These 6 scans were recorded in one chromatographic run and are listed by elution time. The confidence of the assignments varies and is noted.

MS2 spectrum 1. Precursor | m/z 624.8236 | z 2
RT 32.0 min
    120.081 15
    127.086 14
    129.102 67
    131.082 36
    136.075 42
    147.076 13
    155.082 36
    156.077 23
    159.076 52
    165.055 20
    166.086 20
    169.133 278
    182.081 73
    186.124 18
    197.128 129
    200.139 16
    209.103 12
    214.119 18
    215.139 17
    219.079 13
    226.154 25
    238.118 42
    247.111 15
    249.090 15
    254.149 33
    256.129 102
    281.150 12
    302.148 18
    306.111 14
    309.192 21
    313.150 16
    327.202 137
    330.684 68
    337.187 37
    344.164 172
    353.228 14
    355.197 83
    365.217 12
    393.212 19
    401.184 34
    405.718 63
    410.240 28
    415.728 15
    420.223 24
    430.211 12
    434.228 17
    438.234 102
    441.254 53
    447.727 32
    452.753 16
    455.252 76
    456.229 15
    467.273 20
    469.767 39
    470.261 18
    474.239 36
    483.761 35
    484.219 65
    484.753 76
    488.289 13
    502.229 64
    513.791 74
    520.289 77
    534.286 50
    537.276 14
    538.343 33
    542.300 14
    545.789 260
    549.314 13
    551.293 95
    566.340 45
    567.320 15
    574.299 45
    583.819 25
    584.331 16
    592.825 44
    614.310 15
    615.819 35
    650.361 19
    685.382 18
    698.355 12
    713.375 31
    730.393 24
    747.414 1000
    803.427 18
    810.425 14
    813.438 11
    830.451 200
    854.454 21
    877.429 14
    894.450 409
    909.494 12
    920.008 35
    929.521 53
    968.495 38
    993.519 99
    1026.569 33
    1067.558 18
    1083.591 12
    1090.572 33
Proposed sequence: TGPVM[+15.9949]PVRNVY
Est. probability: 99%
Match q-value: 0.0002
Annotation:
* 127.09 = internal GP-CO
* 131.08 = a2
* 136.08 = imm. Y
* 155.08 = internal GP
* 159.08 = b2
* 169.13 = internal PV-CO
* 182.08 = y1
* 186.12 = internal NV-CO
* 197.13 = internal PV
* 214.12 = internal NV
* 238.12 = b3-H2O
* 247.11 = internal VM[+15.9949]
* 254.15 = internal GPV
* 256.13 = b3
* 281.15 = y2
* 327.20 = a4
* 337.19 = b4-H2O
* 344.16 = internal PVM[+15.9949]
* 353.23 = internal PVR
* 355.20 = b4
* 401.18 = internal GPVM[+15.9949]
* 415.73 = y7-CH4SO++
* 438.23 = b5-CH4SO
* 447.73 = y7++
* 467.27 = internal PVRN
* 474.24 = a5
* 484.22 = b5-H2O
* 484.75 = b9++
* 502.23 = b5
* 513.79 = y9-CH4SO++
* 534.29 = b10++
* 537.28 = y9-NH3++
* 542.30 = y10-CH4SO++
* 545.79 = y9++
* 551.29 = y4
* 566.34 = internal PVRNV
* 574.30 = y10++
* 592.83 = parent-CH4SO++
* 615.82 = parent-H2O++
* 650.36 = y5
* 698.36 = b7
* 730.39 = y6-NH3
* 747.41 = y6
* 830.45 = y7-CH4SO
* 854.45 = b8
* 877.43 = y7-NH3
* 894.45 = y7
* 929.52 = y8-CH4SO
* 968.50 = b9
* 993.52 = y8
* 1026.57 = y9-CH4SO
* 1067.56 = b10
* 1083.59 = y10-CH4SO
* 1090.57 = y9

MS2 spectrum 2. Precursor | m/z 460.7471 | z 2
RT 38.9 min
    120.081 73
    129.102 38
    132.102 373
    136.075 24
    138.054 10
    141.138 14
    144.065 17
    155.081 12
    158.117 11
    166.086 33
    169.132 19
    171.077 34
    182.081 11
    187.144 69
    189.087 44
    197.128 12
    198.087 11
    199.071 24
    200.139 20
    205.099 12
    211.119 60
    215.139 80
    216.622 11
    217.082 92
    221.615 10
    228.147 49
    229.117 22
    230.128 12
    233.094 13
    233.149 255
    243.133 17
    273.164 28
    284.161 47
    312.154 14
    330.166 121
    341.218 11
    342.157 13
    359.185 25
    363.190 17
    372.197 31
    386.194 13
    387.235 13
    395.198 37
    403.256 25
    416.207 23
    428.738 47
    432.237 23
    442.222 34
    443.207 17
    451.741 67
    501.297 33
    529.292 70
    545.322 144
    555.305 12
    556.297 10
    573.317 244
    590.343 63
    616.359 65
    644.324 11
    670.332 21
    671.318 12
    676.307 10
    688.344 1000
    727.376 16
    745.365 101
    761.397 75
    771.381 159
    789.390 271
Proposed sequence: ARMTLDTL
Est. probability: 85%
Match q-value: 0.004
Annotation:
* 132.10 = y1
* 189.09 = internal DT-CO
* 199.07 = internal DT-H2O
* 205.10 = internal MT-CO
* 211.12 = b2-NH3
* 215.14 = y2-H2O
* 217.08 = internal DT
* 221.62 = b4-H2O++
* 228.15 = b2
* 229.12 = internal LD
* 233.09 = internal MT
* 233.15 = y2
* 330.17 = y3-H2O
* 342.16 = b3-NH3
* 359.19 = b3
* 386.19 = b7-H2O++
* 395.20 = b7++
* 442.22 = b4-H2O
* 443.21 = b4-NH3
* 451.74 = parent-H2O++
* 545.32 = a5
* 555.31 = b5-H2O
* 573.32 = b5
* 670.33 = b6-H2O
* 671.32 = b6-NH3
* 688.34 = b6
* 761.40 = a7
* 771.38 = b7-H2O
* 789.39 = b7

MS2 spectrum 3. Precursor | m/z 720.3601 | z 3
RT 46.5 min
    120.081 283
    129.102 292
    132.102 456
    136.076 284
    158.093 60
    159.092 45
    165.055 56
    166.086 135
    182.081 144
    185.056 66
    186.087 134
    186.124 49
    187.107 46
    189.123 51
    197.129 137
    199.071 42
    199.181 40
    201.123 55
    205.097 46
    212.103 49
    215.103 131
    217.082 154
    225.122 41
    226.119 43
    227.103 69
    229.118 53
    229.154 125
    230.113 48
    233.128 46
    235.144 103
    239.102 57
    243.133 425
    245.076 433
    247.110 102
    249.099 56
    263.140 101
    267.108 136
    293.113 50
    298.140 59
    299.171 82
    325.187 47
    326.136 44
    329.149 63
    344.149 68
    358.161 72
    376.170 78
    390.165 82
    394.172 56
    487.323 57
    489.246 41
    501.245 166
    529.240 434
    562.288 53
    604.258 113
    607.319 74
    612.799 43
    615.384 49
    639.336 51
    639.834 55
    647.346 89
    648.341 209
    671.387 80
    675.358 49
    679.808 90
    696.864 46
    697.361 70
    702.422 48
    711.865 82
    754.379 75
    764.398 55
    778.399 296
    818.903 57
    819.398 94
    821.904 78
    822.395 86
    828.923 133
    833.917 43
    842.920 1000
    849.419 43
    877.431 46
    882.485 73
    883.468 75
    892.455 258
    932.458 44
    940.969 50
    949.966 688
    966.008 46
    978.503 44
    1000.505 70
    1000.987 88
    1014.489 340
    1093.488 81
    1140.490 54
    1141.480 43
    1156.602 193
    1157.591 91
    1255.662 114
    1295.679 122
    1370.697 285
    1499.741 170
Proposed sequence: YVEHPEVARLTPYEVDEL
Est. probability: 99%
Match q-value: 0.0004
Annotation:
* 132.10 = y1
* 136.08 = imm. Y
* 187.11 = internal VD-CO
* 201.12 = internal VE-CO
* 215.10 = internal VD
* 217.08 = internal DE-CO
* 227.10 = internal PE
* 229.12 = internal VE
* 235.14 = a2
* 243.13 = y2-H2O
* 245.08 = internal DE
* 249.10 = internal EH-H2O
* 263.14 = b2
* 267.11 = internal EH
* 293.11 = internal YE
* 358.16 = y3-H2O
* 376.17 = y3
* 390.17 = internal PYE
* 501.25 = a4
* 529.24 = b4
* 604.26 = internal PYEVD
* 639.34 = b11-H2O++
* 639.83 = b11-NH3++
* 648.34 = b11++
* 696.86 = b12++
* 697.36 = b12++ isotope
* 778.40 = b13++
* 833.92 = b14-H2O++
* 842.92 = b14++
* 892.46 = b15++
* 940.97 = b16-H2O++
* 949.97 = b16++
* 1014.49 = b17++
* 1295.68 = b11
Probably co-isolated: HNLLEGGQEDFESSGAGKIGL, charge 3, m/z 720.02; its peaks: y2 189.12, y5 487.32, b5 607.32, y7 615.38, b8 849.42, b10 1093.49

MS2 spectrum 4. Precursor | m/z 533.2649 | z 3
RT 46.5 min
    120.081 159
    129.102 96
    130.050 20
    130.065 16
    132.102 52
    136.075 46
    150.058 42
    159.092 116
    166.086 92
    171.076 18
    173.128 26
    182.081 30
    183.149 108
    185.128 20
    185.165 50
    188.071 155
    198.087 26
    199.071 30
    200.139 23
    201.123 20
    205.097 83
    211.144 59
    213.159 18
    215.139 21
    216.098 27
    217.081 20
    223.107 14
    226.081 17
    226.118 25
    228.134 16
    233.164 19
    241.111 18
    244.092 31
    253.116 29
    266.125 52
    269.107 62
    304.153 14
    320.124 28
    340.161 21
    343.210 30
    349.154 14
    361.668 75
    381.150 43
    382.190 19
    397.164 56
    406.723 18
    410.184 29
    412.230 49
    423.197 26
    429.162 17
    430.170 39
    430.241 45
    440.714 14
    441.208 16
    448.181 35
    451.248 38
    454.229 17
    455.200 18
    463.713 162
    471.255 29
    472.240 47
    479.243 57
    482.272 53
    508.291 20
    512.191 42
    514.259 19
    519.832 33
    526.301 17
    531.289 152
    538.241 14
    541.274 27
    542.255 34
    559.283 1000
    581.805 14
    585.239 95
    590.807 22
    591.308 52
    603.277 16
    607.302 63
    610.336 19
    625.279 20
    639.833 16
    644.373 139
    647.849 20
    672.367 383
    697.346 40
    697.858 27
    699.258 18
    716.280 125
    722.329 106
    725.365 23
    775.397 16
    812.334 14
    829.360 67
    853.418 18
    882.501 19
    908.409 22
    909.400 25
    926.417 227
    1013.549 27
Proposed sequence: RSVSELPIMHQDW
Est. probability: 99%
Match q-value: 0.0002
Annotation:
* 159.09 = imm. W
* 183.15 = internal LP-CO
* 199.07 = internal SE-H2O
* 205.10 = y1
* 211.14 = internal LP
* 216.10 = internal QD-CO
* 217.08 = internal SE
* 241.11 = internal MH-CO
* 244.09 = internal QD
* 266.13 = internal HQ
* 269.11 = internal MH
* 320.12 = y2
* 343.21 = b3
* 381.15 = internal HQD
* 382.19 = internal IMH
* 397.16 = internal MHQ
* 412.23 = b4-H2O
* 430.17 = y3-H2O
* 430.24 = b4
* 448.18 = y3
* 455.20 = y7-NH3++
* 463.71 = y7++
* 479.24 = internal PIMH
* 512.19 = internal MHQD
* 531.29 = a5
* 541.27 = b5-H2O
* 542.26 = b5-NH3
* 559.28 = b5
* 585.24 = y4
* 607.30 = internal PIMHQ
* 639.83 = b11++
* 644.37 = a6
* 672.37 = b6
* 697.35 = b12++
* 699.26 = y5-NH3
* 716.28 = y5
* 722.33 = internal PIMHQD
* 812.33 = y6-NH3
* 829.36 = y6
* 882.50 = b8
* 908.41 = y7-H2O
* 926.42 = y7
* 1013.55 = b9

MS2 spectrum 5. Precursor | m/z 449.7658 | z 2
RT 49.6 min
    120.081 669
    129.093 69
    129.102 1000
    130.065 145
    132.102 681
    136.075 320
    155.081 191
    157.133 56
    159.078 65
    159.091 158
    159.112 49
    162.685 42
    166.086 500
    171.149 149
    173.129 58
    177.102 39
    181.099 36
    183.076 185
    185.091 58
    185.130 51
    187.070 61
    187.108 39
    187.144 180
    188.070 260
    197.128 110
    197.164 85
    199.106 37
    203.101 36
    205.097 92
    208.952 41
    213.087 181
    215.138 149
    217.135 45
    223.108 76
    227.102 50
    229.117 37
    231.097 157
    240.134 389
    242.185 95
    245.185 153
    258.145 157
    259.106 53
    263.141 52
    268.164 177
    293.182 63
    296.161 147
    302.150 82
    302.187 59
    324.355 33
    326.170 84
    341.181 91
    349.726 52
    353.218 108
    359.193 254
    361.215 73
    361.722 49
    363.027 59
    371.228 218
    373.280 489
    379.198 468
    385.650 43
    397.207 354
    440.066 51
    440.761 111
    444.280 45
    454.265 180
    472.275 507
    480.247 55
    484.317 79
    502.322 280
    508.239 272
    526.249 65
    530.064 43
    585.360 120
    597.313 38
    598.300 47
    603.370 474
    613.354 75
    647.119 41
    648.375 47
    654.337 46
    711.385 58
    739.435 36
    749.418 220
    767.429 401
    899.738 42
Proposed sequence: [-17.0265]-QALTEKLL
Est. probability: 99%
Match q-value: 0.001
Annotation:
* 132.10 = y1
* 155.08 = a2
* 183.08 = b2
* 245.19 = y2
* 268.16 = a3
* 293.18 = y5-H2O++
* 296.16 = b3
* 302.19 = y5++
* 341.18 = internal TEK-H2O
* 349.73 = y6-H2O++
* 353.22 = internal EKL-H2O
* 359.19 = internal TEK
* 371.23 = internal EKL
* 373.28 = y3
* 379.20 = b4-H2O
* 397.21 = b4
* 440.76 = parent-H2O++
* 472.28 = internal LTEK
* 502.32 = y4
* 508.24 = b5-H2O
* 526.25 = b5
* 585.36 = y5-H2O
* 603.37 = y5
* 739.44 = a7
* 749.42 = b7-H2O
* 767.43 = b7

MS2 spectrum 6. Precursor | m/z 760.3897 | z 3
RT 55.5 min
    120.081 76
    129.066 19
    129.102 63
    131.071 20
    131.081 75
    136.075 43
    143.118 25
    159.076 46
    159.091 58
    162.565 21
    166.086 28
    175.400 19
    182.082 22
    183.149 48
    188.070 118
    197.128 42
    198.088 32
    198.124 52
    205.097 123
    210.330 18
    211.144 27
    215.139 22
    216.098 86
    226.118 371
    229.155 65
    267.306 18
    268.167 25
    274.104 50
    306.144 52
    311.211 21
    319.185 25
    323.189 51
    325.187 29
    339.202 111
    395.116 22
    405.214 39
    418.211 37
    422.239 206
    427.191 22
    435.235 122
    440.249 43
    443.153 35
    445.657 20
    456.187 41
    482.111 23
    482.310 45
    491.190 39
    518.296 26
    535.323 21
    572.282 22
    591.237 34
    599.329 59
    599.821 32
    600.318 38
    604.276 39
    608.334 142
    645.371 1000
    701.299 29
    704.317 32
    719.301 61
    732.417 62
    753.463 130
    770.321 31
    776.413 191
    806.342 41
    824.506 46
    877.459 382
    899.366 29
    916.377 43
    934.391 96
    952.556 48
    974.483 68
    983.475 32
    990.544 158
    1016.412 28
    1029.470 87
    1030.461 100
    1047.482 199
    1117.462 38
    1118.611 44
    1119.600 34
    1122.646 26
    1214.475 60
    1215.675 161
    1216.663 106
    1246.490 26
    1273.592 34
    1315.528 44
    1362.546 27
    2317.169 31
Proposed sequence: no confident match

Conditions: Organism(s): Homo sapiens. The study asks whether arginines in the RG-rich regions of the human RNA-binding protein PRRC2B are methylated. HA-tagged PRRC2B was immunoprecipitated from transfected HEK 293T cells, digested with chymotrypsin and analysed by LC-MS/MS to map methylated arginines. Anti-HA immunoprecipitation from HEK 293T cells; S-trap digestion with chymotrypsin, reduction and alkylation, Oasis HLB cleanup; nanoAcquity nanoLC on Q Exactive Plus, DDA Top10; Proteome Discoverer search for arginine methylation. Recorded for this sample: strain: HEK 293T; extract: chymotrypsin digest. Proteins were digested with chymotrypsin. Fragmentation type: HCD.